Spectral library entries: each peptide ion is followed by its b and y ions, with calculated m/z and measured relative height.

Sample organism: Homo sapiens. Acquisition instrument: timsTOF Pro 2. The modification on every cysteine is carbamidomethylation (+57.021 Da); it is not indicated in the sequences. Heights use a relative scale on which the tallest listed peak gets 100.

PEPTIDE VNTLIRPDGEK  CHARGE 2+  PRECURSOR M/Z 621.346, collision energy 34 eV
214.1186 18 b2
276.1554 24 y2
315.1663 16 b3
333.1768 59 y3
428.2504 24 b4
448.2038 8 y4
541.3344 8 b5
545.2566 39 y5
697.4355 38 b6
701.3577 88 y6
794.4883 5 b7
814.4418 100 y7
909.5153 71 b8
927.5258 83 y8
966.5367 14 b9
1028.5735 79 y9
1095.5793 26 b10
1142.6165 41 y10

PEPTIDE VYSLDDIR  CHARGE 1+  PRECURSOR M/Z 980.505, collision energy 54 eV
288.2030 53 y2
350.1711 85 b3
403.2299 96 y3
463.2551 81 b4
518.2569 100 y4
578.2820 74 b5
806.3931 50 b7
881.4363 59 y7

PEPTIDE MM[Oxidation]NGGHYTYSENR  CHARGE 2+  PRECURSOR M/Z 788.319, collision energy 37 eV
289.1619 50 y2
393.1261 100 b3
505.2365 75 y4
644.2279 82 b6
668.2998 20 y5
769.3475 69 y6
932.4108 34 y7

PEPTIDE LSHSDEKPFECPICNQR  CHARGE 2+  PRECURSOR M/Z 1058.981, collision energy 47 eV
417.2205 39 y3
425.2143 42 b4
540.2413 33 b5
669.2839 33 b6
787.3879 67 y6
797.3788 100 b7
947.4186 48 y7
1076.4612 35 y8
1320.5824 52 y10
1448.6774 25 y11

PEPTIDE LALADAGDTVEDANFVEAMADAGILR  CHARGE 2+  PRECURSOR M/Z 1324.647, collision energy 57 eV
288.2030 75 y2
401.2871 84 y3
458.3085 100 y4
484.2766 74 b5
529.3456 43 y5
555.3137 92 b6
612.3351 48 b7
715.4097 89 y7
828.4098 60 b9
846.4502 50 y8
917.4873 97 y9
927.4782 74 b10
1046.5299 70 y10
1056.5208 37 b11
1145.5983 56 y11
1242.5848 15 b13
1356.6278 95 b14
1477.7468 41 y14
1592.7737 65 y15

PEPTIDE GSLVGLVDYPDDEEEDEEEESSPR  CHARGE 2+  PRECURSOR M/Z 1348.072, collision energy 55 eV
359.2037 64 y3
414.2347 49 b5
446.2358 51 y4
527.3188 63 b6
575.2784 100 y5
626.3872 64 b7
741.4141 58 b8
904.4775 46 b9
1206.4757 46 y10
1231.5841 48 b12
1694.6147 18 y14

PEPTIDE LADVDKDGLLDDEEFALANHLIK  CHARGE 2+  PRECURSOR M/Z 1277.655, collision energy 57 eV
510.3398 84 y4
624.3828 80 y5
642.3457 93 b6
695.4199 59 y6
757.3727 44 b7
879.5411 94 y8
927.4782 92 b9
1026.6095 100 y9
1155.5892 77 b11
1399.7216 26 y12

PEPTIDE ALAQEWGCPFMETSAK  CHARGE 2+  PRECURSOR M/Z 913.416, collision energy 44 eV
218.1499 21 y2
384.2242 19 b4
406.2296 65 y4
513.2667 36 b5
535.2722 22 y5
666.3127 25 y6
699.3461 100 b6
756.3675 34 b7
813.3811 16 y7
910.4339 74 y8
916.3982 28 b8
1070.4645 39 y9
1127.4860 21 y10
1313.5653 24 y11
1442.6079 33 y12

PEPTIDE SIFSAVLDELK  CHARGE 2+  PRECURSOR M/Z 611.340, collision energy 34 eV
201.1234 3 b2
260.1969 10 y2
348.1918 6 b3
389.2395 20 y3
435.2238 7 b4
504.2664 37 y4
506.2609 2 b5
605.3293 6 b6
617.3505 50 y5
716.4189 68 y6
718.4134 4 b7
787.4560 52 y7
833.4404 6 b8
874.4880 85 y8
962.4829 1 b9
1021.5565 100 y9
1134.6405 1 y10

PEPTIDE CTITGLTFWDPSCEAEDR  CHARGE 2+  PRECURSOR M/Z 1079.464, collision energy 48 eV
262.0856 90 b2
375.1697 80 b3
476.2173 47 b4
490.2256 47 y4
533.2388 56 b5
619.2682 60 y5
646.3229 80 b6
747.3705 67 b7
779.2988 53 y6
866.3309 68 y7
894.4390 45 b8
963.3836 100 y8
1078.4105 89 y9
1080.5183 44 b9
1195.5452 59 b10
1264.4899 65 y10
1411.5583 92 y11
1512.6060 6 y12
1682.7115 37 y14

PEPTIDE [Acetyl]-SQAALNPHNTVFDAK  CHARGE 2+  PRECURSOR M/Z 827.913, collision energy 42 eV
333.1768 100 y3
400.1827 28 b4
480.2453 68 y4
513.2667 80 b5
579.3137 40 y5
627.3097 43 b6
680.3614 30 y6
794.4043 28 y7
975.4643 13 b9
1322.6488 7 b12
1437.6757 19 b13

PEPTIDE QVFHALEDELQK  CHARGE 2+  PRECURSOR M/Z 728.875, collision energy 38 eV
275.1714 30 y2
512.2616 76 b4
517.2980 99 y4
583.2987 100 b5
696.3828 67 b6
761.3676 81 y6
825.4254 77 b7
874.4517 45 y7
940.4523 83 b8
945.4888 28 y8
1069.4949 32 b9
1082.5476 29 y9
1229.6161 43 y10